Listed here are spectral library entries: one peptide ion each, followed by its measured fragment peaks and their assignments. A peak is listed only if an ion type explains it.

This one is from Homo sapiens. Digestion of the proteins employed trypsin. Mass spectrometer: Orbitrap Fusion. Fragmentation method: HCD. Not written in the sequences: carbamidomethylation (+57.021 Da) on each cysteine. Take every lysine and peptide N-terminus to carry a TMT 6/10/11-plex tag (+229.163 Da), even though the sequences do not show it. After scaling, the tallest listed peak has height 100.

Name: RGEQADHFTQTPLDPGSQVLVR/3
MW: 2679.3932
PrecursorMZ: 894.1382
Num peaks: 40
110.071 3 Imm-H
175.119 5 y1
230.170 2 whole tag
285.134 2 int(HF)
326.171 5 int(PLD)
387.270 2 y3
428.256 2 y8++
443.733 33 b6++
503.255 2 b7-H2O++
503.750 2 b7-NH3++
512.262 22 b7++
585.796 13 b8++
590.838 2 y11++
627.316 10 b9-H2O++
636.321 7 b9++
691.345 7 b10-H2O++
700.348 17 b10++
741.868 15 b11-H2O++
750.874 11 b11++
758.452 3 y7
838.482 3 y8-NH3
855.505 100 y8
869.432 4 b6-NH3
886.459 25 b6
888.136 4 prec-H2O+++
888.469 12 prec-NH3+++
904.445 3 b14-H2O++
904.949 5 b14-NH3++
913.456 16 b14++
970.532 8 y9
1023.516 7 b7
1083.617 4 y10
1170.585 2 b8
1180.669 41 y11
1281.717 8 y12
1409.776 3 y13
1472.739 2 a11
1482.730 2 b11-H2O
1500.732 2 b11
1510.826 7 y14
Confidence: almost certain, 99%

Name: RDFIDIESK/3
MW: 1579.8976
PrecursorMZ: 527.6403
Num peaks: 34
102.055 2 Imm-E
120.081 3 Imm-F
193.639 1 b1++
201.123 3 int(ID-CO)
229.118 2 int(ID)
230.170 10 whole tag
251.153 16 b2++
287.674 1 y3-H2O++
324.687 6 b3++
376.276 12 y1
381.229 5 b4++
438.742 100 b5++
463.308 36 y2
484.272 4 b2-NH3
495.285 7 b6++
501.300 2 b2
521.637 7 prec-H2O+++
559.806 15 b7++
574.340 5 y3-H2O
592.351 33 y3
603.321 2 b8++
631.341 12 b3-NH3
648.366 2 b3
705.436 41 y4
744.425 3 b4-NH3
761.452 2 b4
820.463 10 y5
859.452 15 b5-NH3
876.479 10 b5
933.546 1 y6
972.538 2 b6-NH3
989.562 2 b6
1080.616 4 y7
1118.606 2 b7
Confidence: almost certain, 99%